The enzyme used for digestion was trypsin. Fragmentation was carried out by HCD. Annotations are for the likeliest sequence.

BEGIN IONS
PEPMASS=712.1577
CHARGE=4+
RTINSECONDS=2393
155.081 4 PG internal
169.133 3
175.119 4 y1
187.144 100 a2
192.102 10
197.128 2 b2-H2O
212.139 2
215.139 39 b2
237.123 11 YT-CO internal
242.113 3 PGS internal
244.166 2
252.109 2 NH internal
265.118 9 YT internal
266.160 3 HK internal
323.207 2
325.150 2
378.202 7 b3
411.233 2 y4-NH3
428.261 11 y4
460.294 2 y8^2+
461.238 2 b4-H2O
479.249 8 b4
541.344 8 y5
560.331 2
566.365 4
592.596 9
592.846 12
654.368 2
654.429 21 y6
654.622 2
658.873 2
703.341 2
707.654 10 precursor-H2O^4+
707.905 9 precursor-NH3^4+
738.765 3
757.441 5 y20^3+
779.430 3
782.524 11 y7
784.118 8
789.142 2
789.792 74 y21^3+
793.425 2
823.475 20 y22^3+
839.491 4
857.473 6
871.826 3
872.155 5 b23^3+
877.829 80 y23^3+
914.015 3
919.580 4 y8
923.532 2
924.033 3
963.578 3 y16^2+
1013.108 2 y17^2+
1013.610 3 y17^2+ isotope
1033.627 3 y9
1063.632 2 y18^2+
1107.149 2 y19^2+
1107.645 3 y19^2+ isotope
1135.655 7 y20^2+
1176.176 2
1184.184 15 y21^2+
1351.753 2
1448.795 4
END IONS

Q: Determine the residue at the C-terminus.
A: R = arginine.

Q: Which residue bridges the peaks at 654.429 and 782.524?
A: With a residue mass of 128.095, lysine (K) matches the gap of 128.095.

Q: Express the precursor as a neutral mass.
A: 2844.602 Da, calculated as (m/z − 1.00728) × 4.

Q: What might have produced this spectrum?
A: TIYTPGSTVLYRIFTVNHKLLPVGR
Posterior probability: 99%

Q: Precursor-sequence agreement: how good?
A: That is an error of +0.1 ppm, since the calculated m/z is 712.1576.

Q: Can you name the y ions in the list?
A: y1, y4, y5, y6, y7, y8, y9, y16, y17, y18, y19, y20, y21, y22 and y23.

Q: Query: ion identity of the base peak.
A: mz=187.144; ion=a2; description=the first 2 residues (TI), charge 1+, minus CO